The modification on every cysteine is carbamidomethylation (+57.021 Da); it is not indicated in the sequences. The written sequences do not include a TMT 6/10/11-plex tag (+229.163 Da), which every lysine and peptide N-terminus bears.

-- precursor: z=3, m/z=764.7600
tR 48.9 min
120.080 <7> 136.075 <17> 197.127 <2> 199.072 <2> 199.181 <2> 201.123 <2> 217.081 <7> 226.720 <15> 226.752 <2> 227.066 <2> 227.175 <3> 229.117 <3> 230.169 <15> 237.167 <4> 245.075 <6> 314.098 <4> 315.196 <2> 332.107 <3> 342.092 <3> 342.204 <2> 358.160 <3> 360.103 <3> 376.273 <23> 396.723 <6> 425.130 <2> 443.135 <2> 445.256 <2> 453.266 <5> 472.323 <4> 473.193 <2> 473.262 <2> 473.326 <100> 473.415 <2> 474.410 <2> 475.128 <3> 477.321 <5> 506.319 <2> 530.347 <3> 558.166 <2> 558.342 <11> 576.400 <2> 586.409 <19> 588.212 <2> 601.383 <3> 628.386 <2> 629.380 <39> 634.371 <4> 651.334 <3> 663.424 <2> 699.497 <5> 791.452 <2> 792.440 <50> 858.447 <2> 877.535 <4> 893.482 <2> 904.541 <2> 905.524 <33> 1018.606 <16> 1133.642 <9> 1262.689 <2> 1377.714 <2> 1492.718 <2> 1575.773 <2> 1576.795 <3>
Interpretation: TGGLAYLLDEDDTLLPK - 0.99
PTMs: only the fixed ones; Chemical formula: C98[13C]8H172N20[15N]2O33; Theoretical neutral mass: 2291.2666 Da; Mass error: -3.7 ppm; Bond coverage: 14 of 16; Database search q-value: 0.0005; Observed mass: 2291.258 Da; Termini: one end was not made by the enzyme; Order not fixed by the main ion series: T1-G3
Peak identities:
- y1, 376.273
- y2, 473.326
- y2^2+, 237.167
- y3, 586.409
- y4, 699.497
- b3, 445.256
- b4, 558.342
- b5, 629.380
- b6, 792.440
- b7, 905.524
- b8, 1018.606
- b9, 1133.642
- b10, 1262.689
- b11, 1377.714
- b12, 1492.718
- b13-H2O, 1575.773
- a4, 530.347
- a5, 601.383
- a7, 877.535
- int(DT-H2O), 199.072
- int(LL-CO), 199.181
- int(LD-CO), 201.123
- int(DT), 217.081
- int(DE-H2O), 227.066
- int(LL), 227.175
- int(LD), 229.117
- int(DE), 245.075
- int(DDT-H2O), 314.098
- int(DDT), 332.107
- int(DED-H2O), 342.092
- int(LLD), 342.204
- int(LDE), 358.160
- int(DED), 360.103
- int(LDED), 473.193
- int(DEDD), 475.128
- imm. Y, 136.075
- intact tag, 230.169
- b13-H2O isotope, 1576.795

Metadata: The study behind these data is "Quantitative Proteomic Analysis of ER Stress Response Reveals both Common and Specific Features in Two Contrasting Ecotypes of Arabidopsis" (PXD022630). Taxon: Arabidopsis thaliana. Sample details: material: whole seedlings. Proteins were cut into peptides with trypsin. The spectra come from Q Exactive, and fragmentation was by HCD.